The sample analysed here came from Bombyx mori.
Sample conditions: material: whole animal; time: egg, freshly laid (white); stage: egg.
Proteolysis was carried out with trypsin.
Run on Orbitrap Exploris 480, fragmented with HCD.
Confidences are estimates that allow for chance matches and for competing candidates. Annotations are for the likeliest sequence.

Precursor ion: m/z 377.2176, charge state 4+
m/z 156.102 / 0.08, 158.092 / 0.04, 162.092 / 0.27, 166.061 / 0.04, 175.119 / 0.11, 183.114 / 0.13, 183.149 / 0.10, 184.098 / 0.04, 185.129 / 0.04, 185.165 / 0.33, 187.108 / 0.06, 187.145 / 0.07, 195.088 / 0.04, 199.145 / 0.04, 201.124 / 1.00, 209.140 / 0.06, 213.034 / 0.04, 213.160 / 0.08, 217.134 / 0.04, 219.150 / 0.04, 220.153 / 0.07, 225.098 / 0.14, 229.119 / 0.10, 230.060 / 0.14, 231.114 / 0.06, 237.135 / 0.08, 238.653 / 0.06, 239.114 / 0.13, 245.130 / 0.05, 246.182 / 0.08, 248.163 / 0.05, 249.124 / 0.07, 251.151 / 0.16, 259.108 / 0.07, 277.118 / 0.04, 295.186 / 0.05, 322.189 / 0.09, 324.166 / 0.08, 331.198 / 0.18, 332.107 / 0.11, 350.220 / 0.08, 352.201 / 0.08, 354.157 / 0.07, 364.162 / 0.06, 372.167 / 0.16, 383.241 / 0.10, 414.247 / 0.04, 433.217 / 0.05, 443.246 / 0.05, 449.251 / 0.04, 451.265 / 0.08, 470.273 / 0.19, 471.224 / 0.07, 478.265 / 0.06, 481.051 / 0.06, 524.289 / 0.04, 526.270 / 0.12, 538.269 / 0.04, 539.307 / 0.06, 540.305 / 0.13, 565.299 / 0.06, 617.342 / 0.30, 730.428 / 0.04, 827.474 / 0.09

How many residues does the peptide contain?
It has 13 residues.

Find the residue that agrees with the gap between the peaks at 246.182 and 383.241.
The difference is 137.059, which corresponds to histidine (H), residue mass 137.059.

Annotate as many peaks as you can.
201.124 a2
617.342 y5
470.273 y4
372.167 int(FSH)
383.241 y3
229.119 b2
827.474 y7
451.265 int(VLHT)
350.220 int(VLH)
246.182 y2
324.166 int(SHV)
352.201 int(LHT)
354.157 int(FSH-H2O)
524.289 y9-H2O^2
414.247 y7^2
449.251 int(LHTP)
730.428 y6

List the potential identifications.
DLVLHTPIFSHVK
ID confidence: confident

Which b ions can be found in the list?
b2.